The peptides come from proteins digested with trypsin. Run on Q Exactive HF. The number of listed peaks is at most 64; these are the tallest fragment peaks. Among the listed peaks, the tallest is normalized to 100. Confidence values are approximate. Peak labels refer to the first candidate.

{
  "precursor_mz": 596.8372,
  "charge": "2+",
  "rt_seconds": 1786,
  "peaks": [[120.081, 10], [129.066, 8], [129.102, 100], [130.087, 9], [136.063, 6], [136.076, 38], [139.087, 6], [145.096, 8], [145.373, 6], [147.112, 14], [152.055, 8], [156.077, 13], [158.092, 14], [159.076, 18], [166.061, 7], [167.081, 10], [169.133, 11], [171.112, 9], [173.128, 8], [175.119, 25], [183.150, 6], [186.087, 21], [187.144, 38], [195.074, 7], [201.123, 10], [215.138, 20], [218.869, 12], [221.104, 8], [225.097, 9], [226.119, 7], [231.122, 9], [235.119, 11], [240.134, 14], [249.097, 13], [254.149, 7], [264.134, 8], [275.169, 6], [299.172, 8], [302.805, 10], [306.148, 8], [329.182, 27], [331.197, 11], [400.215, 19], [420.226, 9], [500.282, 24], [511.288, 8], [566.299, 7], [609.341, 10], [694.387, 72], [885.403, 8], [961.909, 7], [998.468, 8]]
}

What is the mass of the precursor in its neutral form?
A neutral mass of 1191.660 Da follows from (m/z − 1.00728) × 2.

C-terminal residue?
Lysine, written K.

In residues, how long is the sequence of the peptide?
Peptide length = 11 residues.

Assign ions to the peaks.
y1-H2O = 129.102, y1-NH3 = 130.087, y1 = 147.112, a2 = 187.144, b2 = 215.138, y2 = 275.169, y5++ = 299.172, b3 = 329.182, b4 = 400.215, int PPPQ = 420.226, y4 = 500.282, y6 = 694.387

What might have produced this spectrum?
#1 TLNAVPPPQQK | almost certain

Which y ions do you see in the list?
y1, y2, y4, y5 and y6.

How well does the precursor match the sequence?
The calculated value is m/z 596.8379, and the resulting error is -1.1 ppm.

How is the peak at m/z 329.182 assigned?
The ion observed at m/z 329.182 is b3. It represents the first 3 residues (TLN), charge 1+.

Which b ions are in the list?
b2, b3 and b4.